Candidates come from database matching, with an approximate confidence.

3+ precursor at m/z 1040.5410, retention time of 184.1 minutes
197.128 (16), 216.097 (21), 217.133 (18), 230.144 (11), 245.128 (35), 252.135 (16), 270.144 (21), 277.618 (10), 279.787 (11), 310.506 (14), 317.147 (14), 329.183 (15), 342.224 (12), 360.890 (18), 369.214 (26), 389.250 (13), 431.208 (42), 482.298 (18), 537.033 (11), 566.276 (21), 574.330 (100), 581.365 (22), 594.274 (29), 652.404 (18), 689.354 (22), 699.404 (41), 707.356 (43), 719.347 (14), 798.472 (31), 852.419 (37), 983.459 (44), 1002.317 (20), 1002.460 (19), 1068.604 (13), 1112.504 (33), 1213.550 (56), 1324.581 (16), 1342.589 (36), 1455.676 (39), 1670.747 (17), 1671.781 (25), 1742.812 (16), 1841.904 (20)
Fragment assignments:
197.128,internal-VP
216.097,internal-TN
252.135,internal-PAT-18
270.144,internal-PAT
317.147,internal-TTN
329.183,internal-TNI
369.214,internal-VPAT
389.250,y3
482.298,internal-PATVL
574.330,y5
581.365,internal-PATVLV
689.354,y6
699.404,b7
798.472,b8
852.419,y7
983.459,y8
1112.504,y9
1213.550,y10
1324.581,y11-18
1342.589,y11
1455.676,y12
Best match: VAVTTNIVPATVLVASQLETEMYDGQTLR, 90%
Modified residues: none | Molecular formula: C136H227N35O46S | Monoisotopic mass: 3118.6220 Da | Mass error: -6.7 ppm | Share of listed intensity explained: 59% | Backbone bonds with an ion: 11 of 28 | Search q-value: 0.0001 | Taxon: Chlorobaculum tepidum

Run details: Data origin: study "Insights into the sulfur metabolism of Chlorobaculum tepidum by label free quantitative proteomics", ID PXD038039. The origin of the sample is Chlorobaculum tepidum TLS. The sample: material: whole cell lysate; time: 20 hours post incubation. The digesting enzyme was trypsin. Fragmentation: HCD.